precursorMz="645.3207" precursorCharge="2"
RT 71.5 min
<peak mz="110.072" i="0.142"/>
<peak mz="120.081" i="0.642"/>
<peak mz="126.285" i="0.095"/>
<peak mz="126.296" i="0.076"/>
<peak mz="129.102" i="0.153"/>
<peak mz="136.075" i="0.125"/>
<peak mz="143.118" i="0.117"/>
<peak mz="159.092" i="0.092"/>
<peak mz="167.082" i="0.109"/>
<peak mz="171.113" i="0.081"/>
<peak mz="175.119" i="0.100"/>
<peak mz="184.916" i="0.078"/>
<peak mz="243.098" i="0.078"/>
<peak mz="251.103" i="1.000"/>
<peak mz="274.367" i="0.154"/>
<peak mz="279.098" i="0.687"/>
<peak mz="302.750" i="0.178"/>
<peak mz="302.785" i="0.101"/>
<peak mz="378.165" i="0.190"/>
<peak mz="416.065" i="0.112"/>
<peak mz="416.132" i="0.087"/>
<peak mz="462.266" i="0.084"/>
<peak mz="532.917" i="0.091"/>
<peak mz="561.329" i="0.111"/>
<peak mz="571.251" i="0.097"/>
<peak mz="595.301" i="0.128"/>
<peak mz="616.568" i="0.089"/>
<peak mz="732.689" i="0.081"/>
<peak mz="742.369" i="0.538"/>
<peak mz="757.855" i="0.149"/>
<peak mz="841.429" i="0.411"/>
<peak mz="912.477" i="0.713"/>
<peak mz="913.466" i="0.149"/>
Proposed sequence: DYVAVFWYAR, 0.99
PTMs: none
Explained intensity: 69%
Cleavages seen: 6 of 9
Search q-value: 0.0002
Source protein: Hulk, isoform F (hlk, E1JGY6)
Precursor neutral mass: 1288.627 Da
Order taken from the database: D1-Y2, W7-A9
Fragment annotation:
mz,ion
120.081,immonium F
136.075,immonium Y
143.118,int VA-CO
159.092,immonium W
171.113,int VA
175.119,y1
251.103,a2
279.098,b2
378.165,b3
595.301,y4
742.369,y5
841.429,y6
912.477,y7

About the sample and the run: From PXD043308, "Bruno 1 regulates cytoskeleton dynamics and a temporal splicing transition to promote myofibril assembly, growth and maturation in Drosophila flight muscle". The sample under study is from Drosophila melanogaster. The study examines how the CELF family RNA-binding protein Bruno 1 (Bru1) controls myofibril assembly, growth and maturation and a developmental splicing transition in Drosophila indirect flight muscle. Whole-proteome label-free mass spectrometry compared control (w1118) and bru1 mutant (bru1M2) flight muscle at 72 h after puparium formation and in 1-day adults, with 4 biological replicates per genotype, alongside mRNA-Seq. Experimental condition: material: flight muscle. Digestion protease: trypsin. The peptide ions were fragmented by HCD; the mass spectrometer was Q Exactive HF.